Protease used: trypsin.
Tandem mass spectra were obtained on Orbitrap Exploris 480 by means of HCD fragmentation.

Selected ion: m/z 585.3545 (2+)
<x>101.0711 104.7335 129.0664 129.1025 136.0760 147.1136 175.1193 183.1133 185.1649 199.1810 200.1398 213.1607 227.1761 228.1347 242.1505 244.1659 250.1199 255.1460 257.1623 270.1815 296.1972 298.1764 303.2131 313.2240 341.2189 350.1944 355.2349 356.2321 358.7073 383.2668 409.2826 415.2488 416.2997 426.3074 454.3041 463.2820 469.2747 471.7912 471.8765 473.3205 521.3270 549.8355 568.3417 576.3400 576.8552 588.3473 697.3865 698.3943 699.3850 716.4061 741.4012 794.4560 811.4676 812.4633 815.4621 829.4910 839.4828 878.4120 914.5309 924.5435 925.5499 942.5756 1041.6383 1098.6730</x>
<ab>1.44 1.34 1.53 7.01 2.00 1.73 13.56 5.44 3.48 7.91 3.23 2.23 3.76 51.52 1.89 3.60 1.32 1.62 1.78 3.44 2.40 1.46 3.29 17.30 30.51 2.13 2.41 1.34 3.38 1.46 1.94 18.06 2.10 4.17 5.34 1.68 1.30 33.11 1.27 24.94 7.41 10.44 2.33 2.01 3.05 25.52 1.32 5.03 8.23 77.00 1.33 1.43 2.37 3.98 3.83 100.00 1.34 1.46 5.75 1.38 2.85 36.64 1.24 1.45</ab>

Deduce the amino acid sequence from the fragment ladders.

Precursor m/z = 585.3545, charge = 2+, neutral mass = 1168.694 Da.

Reading the y ions from the C-terminus, with water plus a proton (19.018) as the start:
y1 175.1193: +156.1015 = R
y2 303.2131: +128.0938 = K
y3 416.2997: +113.0866 = L/I
y4 473.3205: +57.0208 = G
y5 588.3473: +115.0268 = D
y6 716.4061: +128.0588 = Q
y7 829.4910: +113.0849 = L/I
y8 942.5756: +113.0846 = L/I
y9 1041.6383: +99.0627 = V
y10 1098.6730: +57.0347 = G
Remainder from the last y ion to MH+: 71.03 = A

The b series goes from the N-terminus, and its starting value is a proton (1.007):
b? 129.0664: +128.0591 = a gap that could be Q, or A + G
b? 228.1347: +99.0683 = V
b? 341.2189: +113.0842 = L/I
b? 454.3041: +113.0852 = L/I
b? 697.3865: +243.0824 = a gap that could be D + Q, or E + N, or G + W

The match is the peptide AGVIIQDGIKR. Its calculated mass is 1168.693 Da. Note that the steps do not separate L from I.

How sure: 99%
Peak labels: y1 at 175.1193; y2 at 303.2131; y3 at 416.2997; y4 at 473.3205; y5 at 588.3473; y6 at 716.4061; y6++ at 358.7073; y7 at 829.4910; y7++ at 415.2488; y8 at 942.5756; y8++ at 471.7912; y9 at 1041.6383; y9++ at 521.3270; y10 at 1098.6730; y10++ at 549.8355; b2 at 129.0664; b3 at 228.1347; b4 at 341.2189; b5 at 454.3041; b7 at 697.3865; y6-H2O at 698.3943; y6-NH3 at 699.3850; y6-NH3++ at 350.1944; y7-NH3 at 812.4633; y8-NH3 at 925.5499; y8-NH3++ at 463.2820; a2 at 101.0711; a3 at 200.1398; a4 at 313.2240; a5 at 426.3074; internal VI-CO at 185.1649; internal II-CO at 199.1810; internal VI at 213.1607; internal II at 227.1761; internal IQ at 242.1505; internal GVI at 270.1815; internal IIQ at 355.2349; internal GVII at 383.2668